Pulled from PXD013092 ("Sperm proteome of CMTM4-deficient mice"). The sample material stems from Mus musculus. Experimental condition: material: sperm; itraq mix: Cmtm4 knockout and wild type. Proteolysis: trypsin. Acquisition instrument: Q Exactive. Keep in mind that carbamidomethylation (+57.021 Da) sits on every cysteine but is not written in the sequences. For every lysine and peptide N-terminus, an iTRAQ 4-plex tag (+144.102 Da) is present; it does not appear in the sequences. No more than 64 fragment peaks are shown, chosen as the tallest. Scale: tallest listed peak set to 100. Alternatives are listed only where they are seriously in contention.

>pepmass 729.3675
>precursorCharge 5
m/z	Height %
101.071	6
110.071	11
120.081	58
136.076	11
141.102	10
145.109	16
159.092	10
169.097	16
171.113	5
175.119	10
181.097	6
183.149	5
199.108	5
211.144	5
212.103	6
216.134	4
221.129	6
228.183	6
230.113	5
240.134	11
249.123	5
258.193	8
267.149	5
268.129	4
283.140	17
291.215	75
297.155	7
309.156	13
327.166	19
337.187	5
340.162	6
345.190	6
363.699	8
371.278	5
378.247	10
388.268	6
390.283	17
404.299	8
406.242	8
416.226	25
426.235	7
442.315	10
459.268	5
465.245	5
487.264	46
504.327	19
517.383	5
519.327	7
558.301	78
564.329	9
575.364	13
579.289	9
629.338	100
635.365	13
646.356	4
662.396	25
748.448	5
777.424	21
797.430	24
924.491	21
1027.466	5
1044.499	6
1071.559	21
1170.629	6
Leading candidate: AEAAAAPAPAAGPGQMSFTFASPTQVFFDSANVK (strong)
Calculated mass: 3641.8068 Da
Cleavages seen: 15 of 33
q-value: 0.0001
Protein: ATP synthase F(1) complex subunit delta, mitochondrial (Atp5f1d, Q9D3D9)
Taxon: Mus musculus
Termini: one end was not made by the enzyme
Fragment ions: 291.215 y1, 390.283 y2, 504.327 y3, 575.364 y4, 662.396 y5, 777.424 y6, 924.491 y7, 1071.559 y8, 1170.629 y9, 345.190 b2, 416.226 b3, 487.264 b4, 558.301 b5, 629.338 b6, 797.430 b8, 459.268 a4, 141.102 internal AP-CO, 169.097 internal AP, 171.113 internal PT-CO, 181.097 internal PT-H2O, 199.108 internal PT, 212.103 internal GPG, 221.129 internal FT-CO, 230.113 internal TQ, 240.134 internal AAP, 249.123 internal FT, 283.140 internal PGQ, 297.155 internal PAAG, 309.156 internal PTQ-H2O, 327.166 internal PTQ, 337.187 internal APAP, 340.162 internal GPGQ, 426.235 internal PTQV, 465.245 internal PAPAAG, 101.071 Imm-Q, 120.081 Imm-F, 145.109 tag ion